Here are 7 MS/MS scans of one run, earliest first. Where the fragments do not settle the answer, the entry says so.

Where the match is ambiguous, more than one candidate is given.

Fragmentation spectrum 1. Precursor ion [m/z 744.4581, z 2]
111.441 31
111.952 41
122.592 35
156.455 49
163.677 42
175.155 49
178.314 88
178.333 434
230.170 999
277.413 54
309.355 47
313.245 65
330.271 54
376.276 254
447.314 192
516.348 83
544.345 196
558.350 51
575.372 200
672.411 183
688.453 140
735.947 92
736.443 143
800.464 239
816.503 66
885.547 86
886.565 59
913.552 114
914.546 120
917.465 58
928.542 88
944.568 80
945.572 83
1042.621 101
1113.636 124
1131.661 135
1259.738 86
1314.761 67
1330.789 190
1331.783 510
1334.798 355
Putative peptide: K[TMT6plex]WQQLQAK[TMT6plex]
Est. probability: 85%
Not ruled out: another sequence or form (confidence 15%)
From protein: Pre-mRNA-processing-splicing factor 8 (PRPF8, Q6P2Q9)
Annotated peaks: intact tag (230.170), a1 (330.271), y1 (376.276), y2 (447.314), a2 (516.348), b2 (544.345), y3-NH3 (558.350), y3 (575.372), b3 (672.411), y4 (688.453), parent-NH3++ (735.947), parent-NH3++ M+1 (736.443), b4 (800.464), y5 (816.503), a5 (885.547), b5 (913.552), y6 (944.568), y6 M+1 (945.572), y7-NH3 (1113.636)

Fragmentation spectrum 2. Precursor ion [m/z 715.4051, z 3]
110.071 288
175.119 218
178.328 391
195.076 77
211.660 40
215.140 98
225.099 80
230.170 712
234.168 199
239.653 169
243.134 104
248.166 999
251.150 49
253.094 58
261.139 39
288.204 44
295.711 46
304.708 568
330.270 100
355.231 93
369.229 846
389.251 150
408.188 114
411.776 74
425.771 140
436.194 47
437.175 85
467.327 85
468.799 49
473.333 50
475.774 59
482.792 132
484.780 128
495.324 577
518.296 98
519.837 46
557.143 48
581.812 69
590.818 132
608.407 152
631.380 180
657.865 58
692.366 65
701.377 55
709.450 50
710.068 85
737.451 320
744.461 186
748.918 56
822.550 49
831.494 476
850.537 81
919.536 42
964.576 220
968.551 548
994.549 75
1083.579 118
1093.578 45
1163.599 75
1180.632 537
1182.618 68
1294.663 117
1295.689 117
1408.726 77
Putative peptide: K[TMT6plex]HLEINPDHSIIETLR
Est. probability: 80%
Not ruled out: [TMT6plex]-KHLEINPDHSIIETLR (confidence 20%)
From protein: Heat shock protein HSP 90-alpha (HSP90AA1, P07900)
Annotated peaks, assuming the first: immonium H (110.071), y1 (175.119), TL internal (215.140), HS internal (225.099), intact tag (230.170), b2-NH3++ (239.653), LE internal (243.134), b2++ (248.166), HL internal (251.150), DH internal (253.094), y2 (288.204), b3++ (304.708), a1 (330.270), b4++ (369.229), y3 (389.251), b5++ (425.771), PDHS internal (437.175), a2 (467.327), y8-H2O++ (475.774), b6++ (482.792), y8++ (484.780), b2 (495.324), y4 (518.296), y10-H2O++ (581.812), y10++ (590.818), b3 (608.407), y5 (631.380), b10-NH3++ (692.366), b4 (737.451), y6 (744.461), y7 (831.494), b5 (850.537), b6 (964.576), y8 (968.551), y9 (1083.579), y10-NH3 (1163.599), y10 (1180.632)

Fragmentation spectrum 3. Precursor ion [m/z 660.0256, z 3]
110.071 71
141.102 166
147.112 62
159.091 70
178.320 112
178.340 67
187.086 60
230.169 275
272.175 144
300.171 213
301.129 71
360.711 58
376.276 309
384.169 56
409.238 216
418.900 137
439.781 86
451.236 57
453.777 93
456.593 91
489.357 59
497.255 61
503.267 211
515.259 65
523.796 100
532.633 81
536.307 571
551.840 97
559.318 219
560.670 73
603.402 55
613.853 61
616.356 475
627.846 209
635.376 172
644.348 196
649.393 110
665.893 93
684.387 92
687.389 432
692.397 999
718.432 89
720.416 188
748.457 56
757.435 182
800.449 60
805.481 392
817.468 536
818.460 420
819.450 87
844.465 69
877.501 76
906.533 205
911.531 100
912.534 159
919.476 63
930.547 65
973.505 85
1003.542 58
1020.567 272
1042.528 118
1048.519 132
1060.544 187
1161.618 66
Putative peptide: [TMT6plex]-ASDIAMTELPPTHPIR
Est. probability: 90%
From protein: 14-3-3 protein epsilon (YWHAE, P62258)
Annotated peaks: immonium H (110.071), intact tag (230.169), y6++ (360.711), y7++ (409.238), b3 (503.267), b4 (616.356), b5 (687.389), y6 (720.416), y7-NH3 (800.449), y7 (817.468), y8-H2O (912.534), b7 (919.476), y8 (930.547), b8 (1048.519)

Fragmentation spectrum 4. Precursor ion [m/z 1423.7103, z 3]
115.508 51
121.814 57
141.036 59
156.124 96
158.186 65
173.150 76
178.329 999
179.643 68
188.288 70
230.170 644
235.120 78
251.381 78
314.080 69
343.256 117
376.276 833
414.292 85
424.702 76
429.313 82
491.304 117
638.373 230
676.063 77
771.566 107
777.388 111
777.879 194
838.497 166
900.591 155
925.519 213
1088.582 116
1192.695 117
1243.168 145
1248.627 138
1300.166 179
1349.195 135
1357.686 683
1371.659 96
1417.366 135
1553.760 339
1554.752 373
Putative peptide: [TMT6plex]-LAK[TMT6plex]EYEATLEEC[Carbamidomethyl]C[Carbamidomethyl]AK[TMT6plex]DDPHAC[Carbamidomethyl]YSTVFDK[TMT6plex] via the M+2 peak
Est. probability: 90%
From protein: Albumin (ALB, P02769)
Annotated peaks: intact tag (230.170), PH internal (235.120), b1 (343.256), y1 (376.276), b2 (414.292), y2 (491.304), y3 (638.373), y11++ (777.388), y5 (838.497), b4 (900.591), y6 (925.519), y7 (1088.582), b6 (1192.695), y8 (1248.627), b16++ (1300.166), b17++ (1357.686), parent-NH3+++ (1417.366), y11 (1553.760), y11 M+1 (1554.752)

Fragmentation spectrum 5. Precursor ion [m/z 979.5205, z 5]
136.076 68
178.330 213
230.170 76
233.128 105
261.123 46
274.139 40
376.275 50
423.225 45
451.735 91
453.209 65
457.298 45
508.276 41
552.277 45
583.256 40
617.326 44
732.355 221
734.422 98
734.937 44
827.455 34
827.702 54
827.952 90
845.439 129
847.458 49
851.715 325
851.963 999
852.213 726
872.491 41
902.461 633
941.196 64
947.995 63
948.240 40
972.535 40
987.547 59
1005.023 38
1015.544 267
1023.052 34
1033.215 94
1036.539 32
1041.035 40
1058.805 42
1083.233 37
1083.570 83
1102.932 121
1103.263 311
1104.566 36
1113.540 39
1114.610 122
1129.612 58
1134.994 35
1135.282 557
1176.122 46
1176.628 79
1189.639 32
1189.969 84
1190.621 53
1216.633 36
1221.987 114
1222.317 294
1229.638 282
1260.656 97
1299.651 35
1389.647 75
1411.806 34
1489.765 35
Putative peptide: [TMT6plex]-NLC[Carbamidomethyl]DLGIVDPYPPLC[Carbamidomethyl]DIK[TMT6plex]GSYTAQFEHTILLRPTC[Carbamidomethyl]K[TMT6plex] via the M+1 peak
Est. probability: 85%
Not ruled out: another sequence or form (confidence 15%)
From protein: Methionine aminopeptidase 2 (METAP2, P50579)
Annotated peaks: immonium Y (136.076), intact tag (230.170), y1 (376.275), b2 (457.298), PPLC[Carbamidomethyl]D internal (583.256), b3 (617.326), b4 (732.355), b5 (845.439), y12++ (872.491), b6 (902.461), y20+++ (941.196), a7 (987.547), b7 (1015.544), y24+++ (1102.932), y24+++ M+1 (1103.263), b8 (1114.610), y25+++ (1135.282), y18++ (1176.122), y18++ M+1 (1176.628), y26+++ (1189.639), y26+++ M+1 (1189.969), y27+++ (1221.987), y27+++ M+1 (1222.317), b9 (1229.638), b11 (1489.765)

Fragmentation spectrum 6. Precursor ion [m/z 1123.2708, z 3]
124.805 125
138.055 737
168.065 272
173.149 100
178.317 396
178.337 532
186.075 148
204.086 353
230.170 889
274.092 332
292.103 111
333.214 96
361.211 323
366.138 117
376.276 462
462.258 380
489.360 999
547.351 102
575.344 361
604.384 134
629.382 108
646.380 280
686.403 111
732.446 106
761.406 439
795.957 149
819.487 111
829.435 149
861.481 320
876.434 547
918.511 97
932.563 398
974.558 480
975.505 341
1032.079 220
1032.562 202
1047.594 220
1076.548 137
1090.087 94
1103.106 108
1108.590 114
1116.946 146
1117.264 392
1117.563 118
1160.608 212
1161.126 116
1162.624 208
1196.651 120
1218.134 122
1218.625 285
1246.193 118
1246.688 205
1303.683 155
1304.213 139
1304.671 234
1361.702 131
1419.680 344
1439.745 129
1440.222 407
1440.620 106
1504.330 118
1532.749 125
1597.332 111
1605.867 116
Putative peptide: [TMT6plex]-MTLADDVTLDDLIMAK[TMT6plex]DDLSGADIK[TMT6plex] via the M+1 peak
Est. probability: 99%
From protein: 26S proteasome regulatory subunit 4 (PSMC1, P62191)
Annotated peaks: intact tag (230.170), a1 (333.214), b1 (361.211), y1 (376.276), b2 (462.258), y2 (489.360), a3 (547.351), b3 (575.344), y3 (604.384), b4 (646.380), y5 (732.446), b5 (761.406), y11++ (795.957), y6 (819.487), y12++ (861.481), b6 (876.434), y7 (932.563), y14++ (974.558), b7 (975.505), y15++ (1032.079), y8 (1047.594), b8 (1076.548), b16++ (1103.106), parent-H2O+++ (1116.946), parent-NH3+++ (1117.264), b17++ (1160.608), y9 (1162.624), y18++ (1196.651), b18++ (1218.134), b18++ M+1 (1218.625), y19++ (1246.193), y19++ M+1 (1246.688), y20++ (1303.683), b10 (1304.671), b11 (1419.680), b23++ (1439.745), b12 (1532.749)

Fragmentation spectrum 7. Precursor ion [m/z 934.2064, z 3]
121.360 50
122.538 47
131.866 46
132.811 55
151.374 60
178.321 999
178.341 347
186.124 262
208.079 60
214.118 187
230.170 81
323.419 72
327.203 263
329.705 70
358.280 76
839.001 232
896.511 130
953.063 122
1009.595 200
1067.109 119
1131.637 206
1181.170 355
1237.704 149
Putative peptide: NVLIVEDIIDTGK[TMT6plex]TMQTLLSLVR
Est. probability: 90%
From protein: Hypoxanthine-guanine phosphoribosyltransferase (HPRT1, P00492)
Annotated peaks: a2 (186.124), b2 (214.118), intact tag (230.170), b3 (327.203), y13++ (839.001), b8 (896.511), y15++ (953.063), b9 (1009.595), y17++ (1067.109), y18++ (1131.637), y19++ (1181.170), y20++ (1237.704)

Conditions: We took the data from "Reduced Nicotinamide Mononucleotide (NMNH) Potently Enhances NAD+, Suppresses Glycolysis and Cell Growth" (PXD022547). Species of origin: Homo sapiens. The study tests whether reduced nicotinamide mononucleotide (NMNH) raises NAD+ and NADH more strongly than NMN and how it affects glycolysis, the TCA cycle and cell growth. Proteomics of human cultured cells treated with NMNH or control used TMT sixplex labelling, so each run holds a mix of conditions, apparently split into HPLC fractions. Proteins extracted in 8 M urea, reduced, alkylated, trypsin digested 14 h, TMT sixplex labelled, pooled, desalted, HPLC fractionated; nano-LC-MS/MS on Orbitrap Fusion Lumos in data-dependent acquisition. Sample details: material: cultured cells. Digestion: trypsin. Instrument and fragmentation method: Orbitrap Fusion Lumos, HCD.